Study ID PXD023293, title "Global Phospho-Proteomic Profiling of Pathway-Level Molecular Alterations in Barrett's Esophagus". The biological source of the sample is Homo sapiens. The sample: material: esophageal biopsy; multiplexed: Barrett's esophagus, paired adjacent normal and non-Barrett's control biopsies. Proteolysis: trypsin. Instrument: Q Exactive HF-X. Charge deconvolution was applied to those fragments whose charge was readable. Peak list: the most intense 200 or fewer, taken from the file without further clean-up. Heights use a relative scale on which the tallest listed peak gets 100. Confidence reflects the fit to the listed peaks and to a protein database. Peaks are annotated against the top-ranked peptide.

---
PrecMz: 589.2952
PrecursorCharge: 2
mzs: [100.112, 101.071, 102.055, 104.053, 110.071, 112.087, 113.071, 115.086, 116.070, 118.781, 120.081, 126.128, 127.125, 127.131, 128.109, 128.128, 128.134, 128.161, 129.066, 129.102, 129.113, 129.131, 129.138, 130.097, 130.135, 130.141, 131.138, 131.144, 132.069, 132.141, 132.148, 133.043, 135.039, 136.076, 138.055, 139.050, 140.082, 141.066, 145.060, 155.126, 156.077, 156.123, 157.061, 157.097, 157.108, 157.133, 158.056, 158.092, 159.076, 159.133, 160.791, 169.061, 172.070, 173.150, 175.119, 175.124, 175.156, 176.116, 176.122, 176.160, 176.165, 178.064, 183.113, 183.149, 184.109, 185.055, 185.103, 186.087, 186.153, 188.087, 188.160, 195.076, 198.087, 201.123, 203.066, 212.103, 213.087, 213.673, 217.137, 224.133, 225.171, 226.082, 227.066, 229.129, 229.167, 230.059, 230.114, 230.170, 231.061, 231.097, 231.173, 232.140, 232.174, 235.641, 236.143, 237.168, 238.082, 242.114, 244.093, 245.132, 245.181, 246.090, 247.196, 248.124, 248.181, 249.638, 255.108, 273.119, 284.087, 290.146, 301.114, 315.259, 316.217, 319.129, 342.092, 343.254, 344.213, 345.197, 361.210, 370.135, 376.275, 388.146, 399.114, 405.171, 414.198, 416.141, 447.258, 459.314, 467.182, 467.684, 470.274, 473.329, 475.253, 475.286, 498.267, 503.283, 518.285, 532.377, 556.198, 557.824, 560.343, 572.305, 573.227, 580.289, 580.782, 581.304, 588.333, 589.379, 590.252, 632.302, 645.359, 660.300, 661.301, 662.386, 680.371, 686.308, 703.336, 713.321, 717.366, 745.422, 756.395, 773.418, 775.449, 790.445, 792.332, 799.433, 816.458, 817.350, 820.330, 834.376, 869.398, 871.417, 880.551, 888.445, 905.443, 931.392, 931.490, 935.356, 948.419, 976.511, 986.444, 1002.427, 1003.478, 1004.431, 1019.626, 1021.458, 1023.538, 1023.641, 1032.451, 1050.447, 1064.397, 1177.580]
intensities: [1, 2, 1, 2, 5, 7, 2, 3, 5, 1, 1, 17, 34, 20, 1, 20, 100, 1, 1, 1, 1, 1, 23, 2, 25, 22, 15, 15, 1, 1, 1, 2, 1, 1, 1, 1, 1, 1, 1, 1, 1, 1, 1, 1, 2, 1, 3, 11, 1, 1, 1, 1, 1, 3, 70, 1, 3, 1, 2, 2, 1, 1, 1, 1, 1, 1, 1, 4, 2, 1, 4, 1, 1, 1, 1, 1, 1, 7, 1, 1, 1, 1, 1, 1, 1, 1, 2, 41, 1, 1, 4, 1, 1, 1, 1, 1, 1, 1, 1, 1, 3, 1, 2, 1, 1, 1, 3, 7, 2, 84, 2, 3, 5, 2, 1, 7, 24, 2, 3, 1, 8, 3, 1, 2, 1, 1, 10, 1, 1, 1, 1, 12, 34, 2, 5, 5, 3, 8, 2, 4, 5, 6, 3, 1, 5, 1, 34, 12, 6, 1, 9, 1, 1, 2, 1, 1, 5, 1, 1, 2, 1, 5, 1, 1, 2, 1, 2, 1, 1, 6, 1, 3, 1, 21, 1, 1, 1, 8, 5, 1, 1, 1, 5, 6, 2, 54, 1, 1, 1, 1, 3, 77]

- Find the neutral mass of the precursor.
  1176.576 Da, from (m/z − 1.00728) × 2.

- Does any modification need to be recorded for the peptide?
  Yep: a TMT 6/10/11-plex tag on the N-terminus.

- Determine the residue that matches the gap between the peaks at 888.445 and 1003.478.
  With a residue mass of 115.027, aspartate (D) matches the gap of 115.033.

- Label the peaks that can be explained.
  y1 +R: 175.119
y2 +D: 290.146
y3 +D: 405.171
y6 +IGQ: 703.336
y7 +M: 834.376
b1 +(+229.16)-N: 344.213
b2 +M: 475.253
b4 +IG: 645.359
b5 +Q: 773.418
b6 +D: 888.445
b7 +D: 1003.478
y1-H2O: 157.108
y1-NH3: 158.092
y2-NH3: 273.119
y3-NH3: 388.146
y5-NH3: 573.227
y6-NH3: 686.308
y7-NH3: 817.350
b5-NH3: 756.395
b6-NH3: 871.417
b7-NH3: 986.444
a1: 316.217
a2: 447.258
a3: 560.343
a5: 745.422
parent-H2O 2+: 580.289
parent-NH3 2+: 580.782
parent: 1177.580
int(GQ): 186.087
int(DD-CO): 203.066
int(MI-CO): 217.137
int(DD): 231.061
int(QD): 244.093
int(MI): 245.132
int(GQD): 301.114
int(IGQD): 414.198
int(GQDD): 416.141
imm. Q: 101.071
imm. M: 104.053
imm. R-NH3: 112.087
imm. R: 129.113
intact tag: 230.170
reporter: 126.128
reporter: 127.125
reporter: 127.131
reporter: 128.128
reporter: 128.134
reporter: 129.131
reporter: 129.138
reporter: 130.135
reporter: 130.141
reporter: 131.138
reporter: 131.144
reporter isotope: 132.141
reporter isotope: 132.148
intact tag isotope: 231.173
intact tag 2nd isotope: 232.174

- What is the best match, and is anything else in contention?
  (+229.16)-NMIGQDDR, probability 98%

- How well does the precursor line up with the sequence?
  The calculated m/z comes out at 589.2953, for an error of -0.1 ppm.

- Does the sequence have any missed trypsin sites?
  It has none.

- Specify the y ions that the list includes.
  y1, y2, y3, y6 and y7.

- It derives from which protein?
  von Willebrand factor A domain-containing protein 8 (VWA8, A3KMH1), residues 1527 to 1534.